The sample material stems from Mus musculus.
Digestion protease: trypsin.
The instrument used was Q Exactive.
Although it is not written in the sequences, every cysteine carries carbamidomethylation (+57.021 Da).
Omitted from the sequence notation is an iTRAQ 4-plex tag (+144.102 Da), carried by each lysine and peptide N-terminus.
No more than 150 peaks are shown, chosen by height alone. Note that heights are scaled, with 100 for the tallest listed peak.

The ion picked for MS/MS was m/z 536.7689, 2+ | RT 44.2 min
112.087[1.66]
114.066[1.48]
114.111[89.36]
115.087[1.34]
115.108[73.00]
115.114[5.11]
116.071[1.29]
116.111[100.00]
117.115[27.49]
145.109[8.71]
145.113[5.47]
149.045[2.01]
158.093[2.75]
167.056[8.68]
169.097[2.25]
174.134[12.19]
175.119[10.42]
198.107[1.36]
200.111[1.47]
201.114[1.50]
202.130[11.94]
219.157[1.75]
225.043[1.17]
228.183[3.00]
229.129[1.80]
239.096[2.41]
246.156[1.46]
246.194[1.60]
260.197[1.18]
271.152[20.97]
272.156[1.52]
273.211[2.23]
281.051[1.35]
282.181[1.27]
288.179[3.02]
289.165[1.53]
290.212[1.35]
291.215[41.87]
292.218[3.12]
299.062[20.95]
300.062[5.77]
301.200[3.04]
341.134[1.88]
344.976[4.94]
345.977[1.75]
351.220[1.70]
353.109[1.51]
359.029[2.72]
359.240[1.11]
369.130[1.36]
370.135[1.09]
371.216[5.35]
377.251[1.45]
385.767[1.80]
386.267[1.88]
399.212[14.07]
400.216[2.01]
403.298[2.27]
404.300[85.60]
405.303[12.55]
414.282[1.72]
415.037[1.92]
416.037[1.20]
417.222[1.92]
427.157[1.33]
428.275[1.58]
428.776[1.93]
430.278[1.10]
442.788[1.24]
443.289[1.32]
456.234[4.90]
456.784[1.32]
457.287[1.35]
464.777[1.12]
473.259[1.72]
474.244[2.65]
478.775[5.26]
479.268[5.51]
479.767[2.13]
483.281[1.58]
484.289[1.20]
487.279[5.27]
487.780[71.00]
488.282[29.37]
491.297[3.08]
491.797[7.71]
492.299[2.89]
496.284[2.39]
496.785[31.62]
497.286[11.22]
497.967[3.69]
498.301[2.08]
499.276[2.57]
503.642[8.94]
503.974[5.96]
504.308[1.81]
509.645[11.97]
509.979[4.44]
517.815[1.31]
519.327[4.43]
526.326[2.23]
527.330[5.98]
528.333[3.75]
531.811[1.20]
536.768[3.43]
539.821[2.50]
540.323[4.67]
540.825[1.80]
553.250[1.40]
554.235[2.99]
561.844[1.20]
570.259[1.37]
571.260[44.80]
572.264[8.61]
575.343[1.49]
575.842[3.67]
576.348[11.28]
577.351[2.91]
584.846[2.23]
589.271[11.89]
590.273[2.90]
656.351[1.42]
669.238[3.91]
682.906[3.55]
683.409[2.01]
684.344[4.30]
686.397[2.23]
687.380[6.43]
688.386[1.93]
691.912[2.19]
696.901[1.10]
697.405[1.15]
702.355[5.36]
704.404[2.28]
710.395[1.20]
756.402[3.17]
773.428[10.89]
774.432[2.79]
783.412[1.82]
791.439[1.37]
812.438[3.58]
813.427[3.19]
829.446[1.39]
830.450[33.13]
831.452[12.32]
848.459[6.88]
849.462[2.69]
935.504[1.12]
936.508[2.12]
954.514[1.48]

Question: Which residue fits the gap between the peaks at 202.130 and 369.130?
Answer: With a residue mass of 166.998, serine (S) with phosphorylation matches the gap of 167.000.

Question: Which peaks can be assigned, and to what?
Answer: 116.111 = reporter | 114.111 = reporter | 404.300 = y2 | 115.108 = reporter | 487.780 = precursor-H3PO4 2+ | 571.260 = b5-H3PO4 | 291.215 = y1 | 488.282 = precursor-H3PO4 2+ iso1 | 117.115 = reporter | 271.152 = b2-H3PO4 | 399.212 = b3-H3PO4 | 405.303 = y2 iso1 | 174.134 = a1 | 202.130 = b1 | 576.348 = y4 | 773.428 = y6-H3PO4 | 145.109 = tag ion | 572.264 = b5-H3PO4 iso1 | 687.380 = y5-NH3 | 115.114 = reporter | 456.234 = b4-H3PO4 | 519.327 = y3 | 684.344 = b6-H3PO4 | 669.238 = b5 | 536.768 = precursor 2+ | 292.218 = y1 iso1 | 577.351 = y4 iso1 | 774.432 = y6-H3PO4 iso1 | 704.404 = y5 | 686.397 = y5-H2O | 400.216 = b3-H3PO4 iso1 | 688.386 = y5-NH3 iso1 | 341.134 = a2 | 272.156 = b2-H3PO4 iso1 | 369.130 = b2

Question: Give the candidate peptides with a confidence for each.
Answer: GS(ph)QGDIK
Estimated probability: 99%

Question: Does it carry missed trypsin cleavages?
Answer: No site was missed.

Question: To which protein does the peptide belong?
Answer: PDZ and LIM domain protein 5 (Pdlim5, Q8CI51), residues 227 to 233.

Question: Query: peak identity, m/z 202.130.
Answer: Peak at m/z 202.130, assigned b1: the first residue (G), charge 1+.